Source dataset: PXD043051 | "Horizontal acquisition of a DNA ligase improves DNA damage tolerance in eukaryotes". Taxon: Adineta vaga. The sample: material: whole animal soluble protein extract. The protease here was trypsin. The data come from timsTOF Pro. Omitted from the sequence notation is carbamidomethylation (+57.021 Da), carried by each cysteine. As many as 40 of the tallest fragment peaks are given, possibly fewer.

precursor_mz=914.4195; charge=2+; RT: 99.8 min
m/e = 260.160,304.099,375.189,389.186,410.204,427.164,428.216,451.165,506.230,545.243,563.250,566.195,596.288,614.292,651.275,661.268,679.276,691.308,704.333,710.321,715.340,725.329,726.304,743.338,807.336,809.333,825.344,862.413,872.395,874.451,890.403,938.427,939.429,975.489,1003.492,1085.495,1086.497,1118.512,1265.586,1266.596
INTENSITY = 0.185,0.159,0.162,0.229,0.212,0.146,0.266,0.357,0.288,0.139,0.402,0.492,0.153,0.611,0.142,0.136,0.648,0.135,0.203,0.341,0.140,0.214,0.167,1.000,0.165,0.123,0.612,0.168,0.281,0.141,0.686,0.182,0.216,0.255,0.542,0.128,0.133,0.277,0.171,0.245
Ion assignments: 260.16 -> y2 +LQ, 375.19 -> y3 +D, 506.23 -> y4 +M, 563.25 -> y5 +G, 710.32 -> y6 +F, 825.34 -> y7 +D, 938.43 -> y8 +I, 1085.50 -> y9 +F, 428.22 -> b4, 614.29 -> b5 +W, 743.34 -> b6 +E, 890.40 -> b7 +F, 1003.49 -> b8 +I, 1118.51 -> b9 +D, 1265.59 -> b10 +F, 545.24 -> y5-H2O, 807.34 -> y7-H2O, 410.20 -> b4-H2O, 596.29 -> b5-H2O, 725.33 -> b6-H2O, 726.30 -> b6-NH3, 872.40 -> b7-H2O, 715.34 -> a6, 862.41 -> a7, 975.49 -> a8, 304.10 -> int. GMD, 451.17 -> int. DFGM, 939.43 -> y8 isotope, 1086.50 -> y9 isotope, 1266.60 -> b10 isotope
Putative peptide: EGIQWEFIDFGMDLQ
Confidence in the match: 99%
Close rivals: -
Chemical formula: C84H118N18O26S; Cleavages seen: 10 of 14; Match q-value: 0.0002; Measured neutral mass: 1826.824 Da; Termini: one end was not made by the enzyme; Residues the ladder does not order: E1-Q4, L14-Q15